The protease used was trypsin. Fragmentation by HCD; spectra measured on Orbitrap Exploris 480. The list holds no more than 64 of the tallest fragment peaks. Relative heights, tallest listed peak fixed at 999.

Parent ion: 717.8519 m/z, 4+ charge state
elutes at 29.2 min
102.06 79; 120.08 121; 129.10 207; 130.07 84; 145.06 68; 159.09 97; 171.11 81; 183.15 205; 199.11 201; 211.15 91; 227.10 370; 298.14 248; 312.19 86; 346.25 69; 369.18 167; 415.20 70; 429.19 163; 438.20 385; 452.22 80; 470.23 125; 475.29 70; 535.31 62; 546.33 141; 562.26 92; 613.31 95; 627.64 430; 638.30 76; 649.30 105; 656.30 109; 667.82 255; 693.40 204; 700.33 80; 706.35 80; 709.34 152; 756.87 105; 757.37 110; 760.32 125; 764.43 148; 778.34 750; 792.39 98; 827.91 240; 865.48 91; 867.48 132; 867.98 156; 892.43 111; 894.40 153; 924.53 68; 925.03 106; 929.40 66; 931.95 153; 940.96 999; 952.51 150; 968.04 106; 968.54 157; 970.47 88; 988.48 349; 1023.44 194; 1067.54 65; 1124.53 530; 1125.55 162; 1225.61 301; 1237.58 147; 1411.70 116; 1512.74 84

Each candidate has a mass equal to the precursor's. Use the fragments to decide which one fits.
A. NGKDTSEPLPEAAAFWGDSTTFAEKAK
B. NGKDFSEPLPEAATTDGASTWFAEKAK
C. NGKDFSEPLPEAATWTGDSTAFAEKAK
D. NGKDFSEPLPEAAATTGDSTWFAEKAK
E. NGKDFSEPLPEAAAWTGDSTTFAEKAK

The answer is C.

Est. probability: 0.99
Fragment ions:
m/z 940.96: y18^2
m/z 778.34: b7
m/z 627.64: y18^3
m/z 438.20: b8^2
m/z 227.10: int EP
m/z 988.48: b9
m/z 1225.61: y12
m/z 298.14: int PEA
m/z 827.91: y16^2
m/z 129.10: y1-18
m/z 183.15: int PL-28
m/z 693.40: y6
m/z 199.11: int EP-28
m/z 369.18: int PEAA
m/z 429.19: b8-18^2
m/z 931.95: y18-18^2
m/z 952.51: y9
m/z 764.43: y7
m/z 546.33: y5
m/z 760.32: b7-18
m/z 470.23: int PEAAT
m/z 120.08: imm(F)
m/z 1411.70: y13
m/z 892.43: y17^2
m/z 757.37: y14^2 iso1
m/z 656.30: int PEAATW
m/z 649.30: b6
m/z 756.87: y14^2
m/z 792.39: y15^2
m/z 159.09: imm(W)
m/z 613.31: y12^2
m/z 562.26: b5
m/z 865.48: y8
m/z 211.15: int PL
m/z 970.47: b9-18
m/z 1512.74: y14
m/z 706.35: y13^2
m/z 102.06: imm(E)
m/z 475.29: y4
m/z 415.20: b4
m/z 346.25: y3
m/z 1067.54: y10